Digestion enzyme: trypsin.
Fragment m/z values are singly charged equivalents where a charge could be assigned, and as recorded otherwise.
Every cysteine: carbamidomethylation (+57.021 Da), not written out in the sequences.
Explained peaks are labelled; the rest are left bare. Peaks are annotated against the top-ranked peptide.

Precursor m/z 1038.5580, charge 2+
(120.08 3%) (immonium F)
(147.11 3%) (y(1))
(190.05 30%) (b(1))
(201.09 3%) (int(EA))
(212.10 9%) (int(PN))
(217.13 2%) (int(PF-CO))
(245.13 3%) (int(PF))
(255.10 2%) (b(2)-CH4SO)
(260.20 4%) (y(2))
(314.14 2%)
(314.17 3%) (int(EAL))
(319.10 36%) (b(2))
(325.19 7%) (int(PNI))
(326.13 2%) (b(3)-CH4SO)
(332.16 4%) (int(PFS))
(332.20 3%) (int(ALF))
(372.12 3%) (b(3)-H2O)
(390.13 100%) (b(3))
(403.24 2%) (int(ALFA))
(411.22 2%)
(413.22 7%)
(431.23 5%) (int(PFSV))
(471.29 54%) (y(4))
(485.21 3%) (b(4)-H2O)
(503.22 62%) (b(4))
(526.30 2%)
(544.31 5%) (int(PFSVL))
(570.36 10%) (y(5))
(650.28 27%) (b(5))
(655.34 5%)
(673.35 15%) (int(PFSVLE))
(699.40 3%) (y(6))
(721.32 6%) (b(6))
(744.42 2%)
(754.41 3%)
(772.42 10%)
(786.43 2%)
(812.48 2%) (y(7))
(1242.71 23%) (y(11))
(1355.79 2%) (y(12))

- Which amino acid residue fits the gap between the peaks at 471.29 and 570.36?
  Spacing 99.07 -> valine (V), residue mass 99.07.

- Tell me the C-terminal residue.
  Lysine, i.e. K.

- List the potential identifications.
    (+42.01)-M(+15.99)EALFAIPFSVLEVPNIK: 99%

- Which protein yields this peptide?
  Oligosaccharyltransferase complex subunit (LOC118273585, A0A2H1WNE9, Spodoptera frugiperda), residues 1 to 18.

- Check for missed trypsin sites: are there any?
  It has none.

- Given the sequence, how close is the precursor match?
  theoretical_mz=1038.5579; error=+0.1 ppm.

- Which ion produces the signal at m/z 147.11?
  m/z 147.11 is identified as y(1), representing the last residue (K), charge 1+.